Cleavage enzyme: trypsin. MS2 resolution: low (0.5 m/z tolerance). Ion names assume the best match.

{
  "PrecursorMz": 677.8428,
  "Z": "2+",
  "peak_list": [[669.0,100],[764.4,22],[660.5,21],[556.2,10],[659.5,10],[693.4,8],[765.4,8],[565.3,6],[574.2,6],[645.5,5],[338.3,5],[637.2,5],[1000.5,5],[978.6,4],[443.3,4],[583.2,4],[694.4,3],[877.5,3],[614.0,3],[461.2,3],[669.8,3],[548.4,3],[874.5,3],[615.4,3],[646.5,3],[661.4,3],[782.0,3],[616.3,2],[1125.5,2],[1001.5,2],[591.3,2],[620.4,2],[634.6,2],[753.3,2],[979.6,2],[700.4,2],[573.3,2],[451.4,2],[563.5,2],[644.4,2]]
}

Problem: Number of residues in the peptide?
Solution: A total of 11 residues.

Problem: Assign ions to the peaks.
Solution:
- y2+ +YR, 338.3
- y3+ +L, 451.4
- y4+ +N, 565.3
- y5+ +Q, 693.4
- y6+ +A, 764.4
- y7+ +L, 877.5
- y8+ +T, 978.6
- y9+ +M(ox), 1125.5
- y10++ +T, 614.0
- b5+, 591.3
- b4-NH3+, 461.2
- b5-H2O+, 573.3
- b5-NH3+, 574.2
- b6-H2O+, 644.4
- b9-NH3+, 1000.5
- prec-H2O++, 669.0
- y5+ 13C, 694.4
- y6+ 13C, 765.4
- y8+ 13C, 979.6
- b9-NH3+ 13C, 1001.5

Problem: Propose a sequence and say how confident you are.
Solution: QTM(ox)TLAQNLYR - 0.99

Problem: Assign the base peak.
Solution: Peak at m/z 669.0, assigned prec-H2O++: the whole peptide after loss of water.

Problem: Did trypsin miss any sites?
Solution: None.

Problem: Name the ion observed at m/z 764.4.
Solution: That peak, m/z 764.4, is y6+: the last 6 residues (AQNLYR), charge 1+.